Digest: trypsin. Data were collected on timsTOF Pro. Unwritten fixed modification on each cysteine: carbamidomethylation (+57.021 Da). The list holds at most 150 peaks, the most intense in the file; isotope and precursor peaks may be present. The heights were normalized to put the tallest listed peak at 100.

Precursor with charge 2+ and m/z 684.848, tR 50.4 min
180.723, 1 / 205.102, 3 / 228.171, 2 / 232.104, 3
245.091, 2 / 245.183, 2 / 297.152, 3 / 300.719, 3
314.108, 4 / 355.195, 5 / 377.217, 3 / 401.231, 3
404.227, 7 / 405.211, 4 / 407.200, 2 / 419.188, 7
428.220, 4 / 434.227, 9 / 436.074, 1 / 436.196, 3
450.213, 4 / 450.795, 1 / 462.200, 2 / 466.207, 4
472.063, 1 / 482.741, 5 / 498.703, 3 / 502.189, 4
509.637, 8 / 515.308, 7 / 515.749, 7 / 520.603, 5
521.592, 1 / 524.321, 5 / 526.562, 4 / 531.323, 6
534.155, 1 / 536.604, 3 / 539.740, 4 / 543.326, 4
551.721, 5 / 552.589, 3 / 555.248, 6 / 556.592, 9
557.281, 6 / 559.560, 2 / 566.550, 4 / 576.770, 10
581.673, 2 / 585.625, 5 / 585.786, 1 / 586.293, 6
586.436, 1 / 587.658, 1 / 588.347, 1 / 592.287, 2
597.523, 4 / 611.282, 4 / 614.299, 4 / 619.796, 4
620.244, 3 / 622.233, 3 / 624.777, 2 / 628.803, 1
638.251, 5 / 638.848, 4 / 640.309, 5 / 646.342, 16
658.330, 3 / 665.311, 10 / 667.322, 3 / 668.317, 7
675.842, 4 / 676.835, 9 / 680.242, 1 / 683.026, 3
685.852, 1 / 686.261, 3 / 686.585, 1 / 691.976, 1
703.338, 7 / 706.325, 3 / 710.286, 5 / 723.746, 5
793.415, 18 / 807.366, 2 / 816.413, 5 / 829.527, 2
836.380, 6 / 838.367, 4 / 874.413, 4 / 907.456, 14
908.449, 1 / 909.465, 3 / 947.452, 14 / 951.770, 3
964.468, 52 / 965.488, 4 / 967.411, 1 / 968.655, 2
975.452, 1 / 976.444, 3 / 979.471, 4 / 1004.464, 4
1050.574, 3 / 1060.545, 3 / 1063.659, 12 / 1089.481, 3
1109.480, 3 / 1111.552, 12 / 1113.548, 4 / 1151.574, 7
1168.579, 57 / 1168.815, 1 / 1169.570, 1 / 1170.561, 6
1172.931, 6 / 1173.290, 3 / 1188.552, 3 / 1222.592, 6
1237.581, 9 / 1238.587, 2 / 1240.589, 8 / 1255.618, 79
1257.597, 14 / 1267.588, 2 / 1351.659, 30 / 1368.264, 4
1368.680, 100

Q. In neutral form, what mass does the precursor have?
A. 1367.681 Da, the result of (m/z minus 1.00728) times 2.

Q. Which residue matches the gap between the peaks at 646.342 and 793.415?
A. The separation is 147.073, consistent with phenylalanine (F) at residue mass 147.068.

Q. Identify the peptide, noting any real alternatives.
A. {"LSGFGNFDLRDK": 0.99}

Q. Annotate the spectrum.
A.
377.217,a(4)
405.211,b(4)
466.207,int. FGNF
482.741,y(8)^2
531.323,y(4)
619.796,y(11)-NH3^2
646.342,y(5)
675.842,parent-H2O^2
706.325,b(7)-NH3
793.415,y(6)
838.367,b(8)
907.456,y(7)
947.452,y(8)-NH3
964.468,y(8)
1111.552,y(9)
1168.579,y(10)
1222.592,b(11)
1237.581,y(11)-H2O
1238.587,y(11)-H2O+i
1255.618,y(11)
1368.680,parent